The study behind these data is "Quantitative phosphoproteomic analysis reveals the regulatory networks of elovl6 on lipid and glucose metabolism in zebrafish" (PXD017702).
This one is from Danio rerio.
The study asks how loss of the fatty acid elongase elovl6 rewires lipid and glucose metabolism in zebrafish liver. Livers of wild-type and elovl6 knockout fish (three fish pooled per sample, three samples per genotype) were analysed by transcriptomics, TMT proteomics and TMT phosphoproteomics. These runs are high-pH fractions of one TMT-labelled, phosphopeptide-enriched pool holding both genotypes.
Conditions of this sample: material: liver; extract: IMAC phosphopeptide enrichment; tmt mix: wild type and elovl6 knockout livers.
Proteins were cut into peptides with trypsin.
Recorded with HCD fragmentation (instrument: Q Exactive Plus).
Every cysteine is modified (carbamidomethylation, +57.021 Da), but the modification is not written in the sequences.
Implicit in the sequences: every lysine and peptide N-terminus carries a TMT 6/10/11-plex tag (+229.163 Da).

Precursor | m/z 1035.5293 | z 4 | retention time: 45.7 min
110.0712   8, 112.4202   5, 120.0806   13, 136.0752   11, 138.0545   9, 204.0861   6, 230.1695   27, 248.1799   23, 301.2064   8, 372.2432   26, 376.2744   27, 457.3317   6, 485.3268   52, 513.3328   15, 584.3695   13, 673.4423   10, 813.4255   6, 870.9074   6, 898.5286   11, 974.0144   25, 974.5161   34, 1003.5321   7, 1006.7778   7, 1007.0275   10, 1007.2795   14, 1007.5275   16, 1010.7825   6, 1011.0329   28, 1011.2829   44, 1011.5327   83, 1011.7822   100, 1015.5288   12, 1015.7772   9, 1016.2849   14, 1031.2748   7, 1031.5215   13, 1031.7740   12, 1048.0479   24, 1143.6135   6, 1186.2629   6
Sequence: AAIPPPVFEDSDRPRS[+79.9663]PPGPANSFLANMGGTVAHK (favoured, 80%); AAIPPPVFEDS[+79.9663]DRPRSPPGPANSFLANMGGTVAHK (outside chance, 10%)
The doubt is over which residue is modified.
Measured neutral mass: 4138.088 Da
Peak assignments, assuming the first: 110.0712: imm H | 120.0806: imm F | 230.1695: cleaved tag | 301.2064: b_1 | 372.2432: b_2 | 376.2744: y_1 | 457.3317: a_3 | 485.3268: b_3 | 513.3328: y_2 | 584.3695: y_3 | 898.5286: y_7 | 974.0144: b_16-H3PO4 2+ | 974.5161: b_16-H3PO4 2+ 13C | 1011.0329: prec-H3PO4 4+ | 1011.2829: prec-H3PO4 4+ 13C | 1011.5327: prec-H3PO4 4+ 13C2 | 1011.7822: prec-H3PO4 4+ 13C3 | 1031.2748: prec-NH3 4+ | 1031.5215: prec-NH3 4+ 13C | 1031.7740: prec-NH3 4+ 13C2 | 1048.0479: y_19 2+ | 1143.6135: y_9